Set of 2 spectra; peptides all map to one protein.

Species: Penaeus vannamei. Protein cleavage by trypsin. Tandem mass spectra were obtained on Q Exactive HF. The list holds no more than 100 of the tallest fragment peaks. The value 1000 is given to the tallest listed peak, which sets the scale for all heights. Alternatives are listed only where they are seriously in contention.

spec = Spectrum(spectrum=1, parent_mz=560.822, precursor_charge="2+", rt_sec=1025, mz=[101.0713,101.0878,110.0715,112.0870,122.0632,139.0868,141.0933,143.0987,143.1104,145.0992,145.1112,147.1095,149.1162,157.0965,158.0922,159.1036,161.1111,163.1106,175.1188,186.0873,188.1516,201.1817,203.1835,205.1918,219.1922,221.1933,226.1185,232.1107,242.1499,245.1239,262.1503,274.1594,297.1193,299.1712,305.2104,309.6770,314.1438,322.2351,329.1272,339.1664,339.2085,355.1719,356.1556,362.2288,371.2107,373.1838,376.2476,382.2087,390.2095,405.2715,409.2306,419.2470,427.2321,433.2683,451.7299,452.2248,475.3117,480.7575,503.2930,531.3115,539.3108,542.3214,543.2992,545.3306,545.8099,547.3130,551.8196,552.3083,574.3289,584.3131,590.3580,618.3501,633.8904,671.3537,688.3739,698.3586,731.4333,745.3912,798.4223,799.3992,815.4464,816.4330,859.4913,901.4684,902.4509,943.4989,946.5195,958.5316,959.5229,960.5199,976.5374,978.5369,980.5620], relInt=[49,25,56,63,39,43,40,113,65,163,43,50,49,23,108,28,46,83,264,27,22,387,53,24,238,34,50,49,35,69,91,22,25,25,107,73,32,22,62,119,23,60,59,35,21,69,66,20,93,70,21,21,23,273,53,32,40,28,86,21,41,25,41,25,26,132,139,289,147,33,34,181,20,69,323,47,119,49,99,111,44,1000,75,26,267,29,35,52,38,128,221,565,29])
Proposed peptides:
1) (+304.21)-QNAIQSR, probability 0.99
Assignments: 175.12 y1 +R, 262.15 y2 +S, 390.21 y3 +Q, 503.29 y4 +I, 574.33 y5 +A, 688.37 y6 +N, 433.27 b1 +(+304.21)-Q, 547.31 b2 +N, 618.35 b3 +A, 731.43 b4 +I, 859.49 b5 +Q, 946.52 b6 +S, 158.09 y1-NH3, 245.12 y2-NH3, 373.18 y3-NH3, 405.27 a1, 590.36 a3, 551.82 p-H2O²⁺, 552.31 p-NH3²⁺, 299.17 int NAI, 427.23 int NAIQ, 101.07 imm. Q, 112.09 imm. R-NH3, 305.21 cleaved tag

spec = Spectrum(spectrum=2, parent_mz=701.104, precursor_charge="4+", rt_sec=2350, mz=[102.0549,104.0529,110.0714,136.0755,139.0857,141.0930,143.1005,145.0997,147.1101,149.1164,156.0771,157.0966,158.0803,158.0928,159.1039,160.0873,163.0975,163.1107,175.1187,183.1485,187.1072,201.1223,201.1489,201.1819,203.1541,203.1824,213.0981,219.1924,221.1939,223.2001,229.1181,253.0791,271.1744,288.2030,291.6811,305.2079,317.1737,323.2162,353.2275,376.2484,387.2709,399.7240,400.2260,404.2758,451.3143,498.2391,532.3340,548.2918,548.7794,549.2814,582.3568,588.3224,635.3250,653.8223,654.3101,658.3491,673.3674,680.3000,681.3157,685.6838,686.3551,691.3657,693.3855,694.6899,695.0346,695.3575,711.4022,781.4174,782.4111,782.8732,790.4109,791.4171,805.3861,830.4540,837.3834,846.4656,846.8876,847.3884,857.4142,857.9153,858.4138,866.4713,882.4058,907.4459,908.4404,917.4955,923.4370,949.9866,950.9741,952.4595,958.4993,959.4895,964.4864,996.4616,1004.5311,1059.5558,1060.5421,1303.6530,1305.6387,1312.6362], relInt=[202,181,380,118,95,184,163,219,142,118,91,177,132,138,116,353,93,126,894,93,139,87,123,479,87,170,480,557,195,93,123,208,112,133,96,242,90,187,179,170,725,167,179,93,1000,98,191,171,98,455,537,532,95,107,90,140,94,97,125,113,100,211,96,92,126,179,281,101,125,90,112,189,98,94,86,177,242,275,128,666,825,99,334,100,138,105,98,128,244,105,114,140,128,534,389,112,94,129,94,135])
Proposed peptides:
1) (+304.21)-AGDSSTEGFGVHNEALDVEMK(+304.21), probability 0.99
Assignments: 451.31 y1 +K(+304.21), 582.36 y2 +M, 291.68 y2²⁺, 711.40 y3 +E, 549.28 y12³⁺, 376.25 b1 +(+304.21)-A, 548.29 b3 +GD, 635.33 b4 +S, 952.46 b7 +STE, 1312.64 b11, 846.89 b14²⁺ +HNE, 882.41 b15²⁺ +A, 996.46 b17²⁺ +LD, 693.39 y3-H2O, 805.39 b6-H2O, 102.05 imm. E, 104.05 imm. M, 110.07 imm. H, 847.39 b14²⁺ 13C

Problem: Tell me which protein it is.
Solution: Laminin subunit alpha (C7M84_002668, A0A423TQC0).